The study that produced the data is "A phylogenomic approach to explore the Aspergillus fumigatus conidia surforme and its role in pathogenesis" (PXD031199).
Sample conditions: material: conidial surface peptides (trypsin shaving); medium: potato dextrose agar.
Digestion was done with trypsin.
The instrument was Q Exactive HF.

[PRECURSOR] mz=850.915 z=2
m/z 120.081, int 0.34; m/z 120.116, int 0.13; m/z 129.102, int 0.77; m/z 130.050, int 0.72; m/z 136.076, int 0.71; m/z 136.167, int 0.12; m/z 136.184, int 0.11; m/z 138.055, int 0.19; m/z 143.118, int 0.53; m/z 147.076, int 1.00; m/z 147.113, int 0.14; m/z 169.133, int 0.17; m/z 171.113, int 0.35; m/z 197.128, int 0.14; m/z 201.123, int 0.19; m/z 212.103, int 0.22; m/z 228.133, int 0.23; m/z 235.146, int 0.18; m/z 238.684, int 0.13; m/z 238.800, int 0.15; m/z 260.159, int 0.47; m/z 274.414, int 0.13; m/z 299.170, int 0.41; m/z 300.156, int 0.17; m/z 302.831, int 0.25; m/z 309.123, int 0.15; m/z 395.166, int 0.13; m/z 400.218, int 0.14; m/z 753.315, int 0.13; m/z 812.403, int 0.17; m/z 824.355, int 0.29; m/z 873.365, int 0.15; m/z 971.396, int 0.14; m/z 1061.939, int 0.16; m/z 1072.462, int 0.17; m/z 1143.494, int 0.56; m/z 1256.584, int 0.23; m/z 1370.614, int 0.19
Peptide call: AVQTFAGHESDINAIQ
Conf.: near certain
Runners-up: -
PTMs: none | Chemical formula: C73H113N21O26 | Calculated mass: 1699.8166 Da | Matched intensity: 50% | Bond coverage: 8 of 15 | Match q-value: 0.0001 | Measured neutral mass: 1699.815 Da | Specificity: one end was not made by the enzyme | Order not shown by the fragments: A1-V2, F5-H8, E9-D11, N13-A14
Fragment annotation: Imm-F = 120.081 | y1-NH3 = 130.050 | a2 = 143.118 | y1 = 147.076 | b2 = 171.113 | internal VQ = 228.133 | y2 = 260.159 | b3 = 299.170 | internal AGHE = 395.166 | b4 = 400.218 | b8 = 812.403 | b11 = 1143.494 | b12 = 1256.584